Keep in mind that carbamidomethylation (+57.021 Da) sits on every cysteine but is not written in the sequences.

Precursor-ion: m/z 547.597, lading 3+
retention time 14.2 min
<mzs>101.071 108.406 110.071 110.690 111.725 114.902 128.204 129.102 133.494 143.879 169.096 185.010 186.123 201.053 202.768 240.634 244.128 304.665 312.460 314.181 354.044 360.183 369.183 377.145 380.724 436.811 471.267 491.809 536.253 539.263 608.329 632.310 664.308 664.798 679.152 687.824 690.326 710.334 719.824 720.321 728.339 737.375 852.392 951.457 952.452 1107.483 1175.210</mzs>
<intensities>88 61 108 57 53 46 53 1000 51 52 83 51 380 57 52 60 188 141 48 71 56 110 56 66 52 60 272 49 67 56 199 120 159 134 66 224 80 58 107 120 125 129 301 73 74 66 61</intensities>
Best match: GKQTM(+15.99)QVDEHARPQ
Assignment confidence: near certain, 99%
Lower-ranked matches: none close
Modified residues: oxidation on M5
Cleavages seen: 8 of 13
Protein's organism: Homo sapiens
What each peak is: b2 = 186.123; y7 = 852.392; y4 = 471.267; y5 = 608.329; y2 = 244.128; y11++ = 664.308; y5++ = 304.665; y6 = 737.375; y12++ = 728.339; y12-NH3++ isotope = 720.321; y11-CH4SO++ = 632.310; y6-H2O++ = 360.183; imm H = 110.071; y12-NH3++ = 719.824; imm Q = 101.071; b2-NH3 = 169.096; b6 = 690.326; y8 isotope = 952.452; y8 = 951.457; b3 = 314.181; int. QTM(+15.99) = 377.145; y6++ = 369.183

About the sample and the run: The sample originates from Homo sapiens. Precursors were fragmented using HCD.